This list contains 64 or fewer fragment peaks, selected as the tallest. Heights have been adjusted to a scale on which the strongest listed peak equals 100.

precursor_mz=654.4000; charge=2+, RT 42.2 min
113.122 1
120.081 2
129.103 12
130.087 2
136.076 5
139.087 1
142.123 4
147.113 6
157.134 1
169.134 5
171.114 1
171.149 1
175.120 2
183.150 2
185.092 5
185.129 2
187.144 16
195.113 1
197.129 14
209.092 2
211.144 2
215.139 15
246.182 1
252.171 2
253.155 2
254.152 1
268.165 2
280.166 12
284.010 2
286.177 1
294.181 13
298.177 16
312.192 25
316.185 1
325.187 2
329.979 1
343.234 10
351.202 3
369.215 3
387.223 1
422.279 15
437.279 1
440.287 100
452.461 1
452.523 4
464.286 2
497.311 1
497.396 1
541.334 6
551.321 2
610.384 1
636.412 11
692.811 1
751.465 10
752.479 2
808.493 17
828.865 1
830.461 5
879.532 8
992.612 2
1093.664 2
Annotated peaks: y1 147.113 | y2 246.182 | y3 343.234 | y4 440.287 | y5 541.334 | y8 808.493 | y9 879.532 | y10 992.612 | y11 1093.664 | b2 215.139 | b3 316.185 | y1-H2O 129.103 | y1-NH3 130.087 | y4-H2O 422.279 | y6-H2O 636.412 | b2-H2O 197.129 | b3-H2O 298.177 | a2 187.144 | internal LA-CO 157.134 | internal PL-CO 183.150 | internal LA 185.129 | internal PP 195.113 | internal PL 211.144 | internal GPL 268.165 | internal TLA 286.177 | internal PPV 294.181 | internal PLT 312.192 | internal GPLT 369.215 | internal TTLA 387.223
Best candidate: LTTLAGPLTPPVK [99%]
Mods: none; Share of listed intensity explained: 78%; Bond coverage: 9 of 12; Organism: Homo sapiens; Precursor neutral mass: 1306.785 Da; Order not fixed by the main ion series: L1-T2, G6-L8

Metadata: The sample under study is from Homo sapiens. Fragmentation method: HCD.